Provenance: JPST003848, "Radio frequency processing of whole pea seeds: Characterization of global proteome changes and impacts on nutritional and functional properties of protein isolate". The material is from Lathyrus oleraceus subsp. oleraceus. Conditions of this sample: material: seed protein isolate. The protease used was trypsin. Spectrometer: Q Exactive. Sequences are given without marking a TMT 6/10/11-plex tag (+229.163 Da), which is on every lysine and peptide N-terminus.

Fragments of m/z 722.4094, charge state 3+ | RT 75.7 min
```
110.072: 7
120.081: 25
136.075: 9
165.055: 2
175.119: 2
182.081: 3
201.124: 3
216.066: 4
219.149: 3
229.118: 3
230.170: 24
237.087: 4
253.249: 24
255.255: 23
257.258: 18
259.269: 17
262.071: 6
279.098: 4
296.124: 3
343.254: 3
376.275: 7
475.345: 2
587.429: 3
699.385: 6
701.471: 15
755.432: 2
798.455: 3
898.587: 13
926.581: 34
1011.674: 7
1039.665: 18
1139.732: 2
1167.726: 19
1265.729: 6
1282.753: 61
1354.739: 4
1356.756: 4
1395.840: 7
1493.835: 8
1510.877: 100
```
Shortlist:
1) KNPQLQDLDIFVNY (confidence 0.99)
PTMs: only the fixed ones
Chemical formula: C94[13C]8H159N21[15N]2O28
Calculated monoisotopic mass: 2164.1934 Da
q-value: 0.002
Neutral mass: 2164.206 Da
Order not fixed by the main ion series: P3-Q4, I10-V12
Peak assignments:
120.081  F immonium
136.075  Y immonium
182.081  y1
201.124  internal-DL-CO
229.118  internal-DL
230.170  intact tag
279.098  y2-NH3
296.124  y2
587.429  b1
701.471  b2
898.587  a4
926.581  b4
1011.674  a5
1039.665  b5
1139.732  a6
1167.726  b6
1265.729  b7-NH3
1282.753  b7
1395.840  b8
1493.835  b9-NH3
1510.877  b9